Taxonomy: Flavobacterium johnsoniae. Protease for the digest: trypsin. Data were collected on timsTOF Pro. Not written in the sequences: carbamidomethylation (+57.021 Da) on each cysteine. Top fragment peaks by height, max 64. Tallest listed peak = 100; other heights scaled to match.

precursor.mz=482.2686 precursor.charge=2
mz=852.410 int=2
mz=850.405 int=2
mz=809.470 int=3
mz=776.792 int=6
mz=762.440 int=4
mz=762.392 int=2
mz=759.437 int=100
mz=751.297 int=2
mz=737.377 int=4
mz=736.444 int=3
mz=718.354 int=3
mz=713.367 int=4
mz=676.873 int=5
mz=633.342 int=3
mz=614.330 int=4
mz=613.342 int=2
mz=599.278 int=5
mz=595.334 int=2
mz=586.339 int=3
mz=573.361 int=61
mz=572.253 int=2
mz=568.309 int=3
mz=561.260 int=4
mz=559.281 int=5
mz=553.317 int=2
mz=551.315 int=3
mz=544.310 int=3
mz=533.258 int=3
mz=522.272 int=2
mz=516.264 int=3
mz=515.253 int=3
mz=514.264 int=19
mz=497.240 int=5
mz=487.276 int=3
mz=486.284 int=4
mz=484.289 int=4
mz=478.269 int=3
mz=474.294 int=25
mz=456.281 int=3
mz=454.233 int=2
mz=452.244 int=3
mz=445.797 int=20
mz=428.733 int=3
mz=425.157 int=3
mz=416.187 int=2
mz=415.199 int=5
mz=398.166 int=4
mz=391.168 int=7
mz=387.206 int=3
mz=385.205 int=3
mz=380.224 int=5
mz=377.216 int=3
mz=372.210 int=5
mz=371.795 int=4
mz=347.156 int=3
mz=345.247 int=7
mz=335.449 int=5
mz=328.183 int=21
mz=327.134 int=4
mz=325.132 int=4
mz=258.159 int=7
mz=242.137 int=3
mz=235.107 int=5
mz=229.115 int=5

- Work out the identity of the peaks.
  345.247 -> y3 +VVK, 474.294 -> y4 +E, 573.361 -> y5 +V, 759.437 -> y6 +W, 380.224 -> y6^2, 718.354 -> b6, 456.281 -> y4-18, 415.199 -> WVE internal, 514.264 -> WVEV internal

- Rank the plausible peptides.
  GFWVEVVK, probability 0.99

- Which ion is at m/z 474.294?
  Ion: y4. m/z: 474.294. Corresponds to the last 4 residues (EVVK), charge 1+.